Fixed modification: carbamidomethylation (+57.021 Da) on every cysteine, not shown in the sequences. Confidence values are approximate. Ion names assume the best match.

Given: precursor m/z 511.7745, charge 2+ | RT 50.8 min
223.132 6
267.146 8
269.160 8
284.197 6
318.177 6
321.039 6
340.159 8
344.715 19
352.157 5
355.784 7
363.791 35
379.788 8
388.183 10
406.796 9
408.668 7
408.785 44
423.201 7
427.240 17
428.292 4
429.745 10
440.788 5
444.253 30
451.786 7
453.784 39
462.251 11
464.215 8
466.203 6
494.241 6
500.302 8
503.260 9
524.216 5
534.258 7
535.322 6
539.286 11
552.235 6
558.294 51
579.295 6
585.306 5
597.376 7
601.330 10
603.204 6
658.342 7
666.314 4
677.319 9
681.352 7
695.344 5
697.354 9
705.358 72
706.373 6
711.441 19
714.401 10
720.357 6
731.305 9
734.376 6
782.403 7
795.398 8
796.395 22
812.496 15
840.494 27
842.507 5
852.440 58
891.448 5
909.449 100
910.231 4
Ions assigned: 444.253 = y4 | 558.294 = y5 | 705.358 = y6 | 852.440 = y7 | 909.449 = y8 | 318.177 = b3 | 579.295 = b5 | 891.448 = y8-H2O | 658.342 = b6-H2O | 503.260 = p-NH3 2+ | 466.203 = internal GFFN
Plausible peptides:
- IGFFNPTAR - 99%
Modifications: none; Precursor mass error: -0.1 ppm; Cleavages seen: 5 of 8; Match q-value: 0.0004; Neutral mass: 1021.534 Da; Stretches of unproven order: P6-R9

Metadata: Digested with trypsin. Which instrument? timsTOF Pro.